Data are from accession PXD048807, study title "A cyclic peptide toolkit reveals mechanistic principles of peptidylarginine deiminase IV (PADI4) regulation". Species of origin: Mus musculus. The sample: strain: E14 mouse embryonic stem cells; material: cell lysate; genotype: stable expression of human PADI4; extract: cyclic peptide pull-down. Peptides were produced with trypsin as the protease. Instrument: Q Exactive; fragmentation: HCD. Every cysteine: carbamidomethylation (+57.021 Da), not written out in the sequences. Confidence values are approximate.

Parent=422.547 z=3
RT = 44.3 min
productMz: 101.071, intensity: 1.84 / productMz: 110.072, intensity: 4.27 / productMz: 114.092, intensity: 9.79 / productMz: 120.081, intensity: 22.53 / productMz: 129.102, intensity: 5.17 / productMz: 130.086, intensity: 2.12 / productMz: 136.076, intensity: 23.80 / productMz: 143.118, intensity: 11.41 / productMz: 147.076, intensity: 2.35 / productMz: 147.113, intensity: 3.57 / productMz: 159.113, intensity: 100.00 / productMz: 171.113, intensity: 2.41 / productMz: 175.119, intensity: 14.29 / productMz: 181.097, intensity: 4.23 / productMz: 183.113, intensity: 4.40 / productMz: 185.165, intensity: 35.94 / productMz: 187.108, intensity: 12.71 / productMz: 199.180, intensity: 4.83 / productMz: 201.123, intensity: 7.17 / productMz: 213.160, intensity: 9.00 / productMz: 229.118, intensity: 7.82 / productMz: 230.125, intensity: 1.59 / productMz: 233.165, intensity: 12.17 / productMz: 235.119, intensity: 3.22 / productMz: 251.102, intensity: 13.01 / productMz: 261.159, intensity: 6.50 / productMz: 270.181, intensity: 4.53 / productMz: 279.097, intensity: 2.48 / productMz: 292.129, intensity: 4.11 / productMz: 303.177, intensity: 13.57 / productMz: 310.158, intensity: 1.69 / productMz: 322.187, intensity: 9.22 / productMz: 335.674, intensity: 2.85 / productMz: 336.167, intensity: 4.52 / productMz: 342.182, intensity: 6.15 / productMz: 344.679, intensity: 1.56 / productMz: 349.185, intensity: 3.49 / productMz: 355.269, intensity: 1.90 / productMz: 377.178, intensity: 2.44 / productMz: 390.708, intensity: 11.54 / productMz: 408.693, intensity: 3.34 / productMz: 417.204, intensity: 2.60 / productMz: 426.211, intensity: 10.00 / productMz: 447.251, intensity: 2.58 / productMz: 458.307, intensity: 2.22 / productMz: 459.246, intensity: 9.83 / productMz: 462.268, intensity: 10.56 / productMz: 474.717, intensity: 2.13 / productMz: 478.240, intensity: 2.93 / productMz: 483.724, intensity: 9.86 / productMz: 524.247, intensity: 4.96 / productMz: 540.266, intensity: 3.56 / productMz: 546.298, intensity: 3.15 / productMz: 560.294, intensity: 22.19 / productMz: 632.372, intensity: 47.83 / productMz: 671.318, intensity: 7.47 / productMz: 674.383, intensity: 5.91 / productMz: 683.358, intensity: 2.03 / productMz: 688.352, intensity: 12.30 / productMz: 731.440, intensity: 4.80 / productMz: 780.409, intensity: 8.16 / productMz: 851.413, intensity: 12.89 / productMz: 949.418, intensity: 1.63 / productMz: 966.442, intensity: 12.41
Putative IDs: {"SVIDYQTHFR": "99%"}
Modifications: none
Formula: C57H84N16O17
Theoretical neutral mass: 1264.6200 Da
Bonds covered: 8 of 9
Precursor neutral mass: 1264.619 Da
Peak labels: y1 (175.119) | y2 (322.187) | y3 (459.246) | y3 2+ (230.125) | y4 (560.294) | y5 (688.352) | y5 2+ (344.679) | y6 (851.413) | y6 2+ (426.211) | y7 (966.442) | y7 2+ (483.724) | y8 2+ (540.266) | b2 (187.108) | y5-NH3 (671.318) | y5-H2O 2+ (335.674) | y5-NH3 2+ (336.167) | y6-H2O 2+ (417.204) | y7-NH3 (949.418) | y7-H2O 2+ (474.717) | a2 (159.113) | int(VI-CO) (185.165) | int(ID-CO) (201.123) | int(VI) (213.160) | int(ID) (229.118) | int(DY-CO) (251.102) | int(DY) (279.097) | int(YQ) (292.129) | immonium Q (101.071) | immonium H (110.072) | immonium F (120.081) | immonium Y (136.076)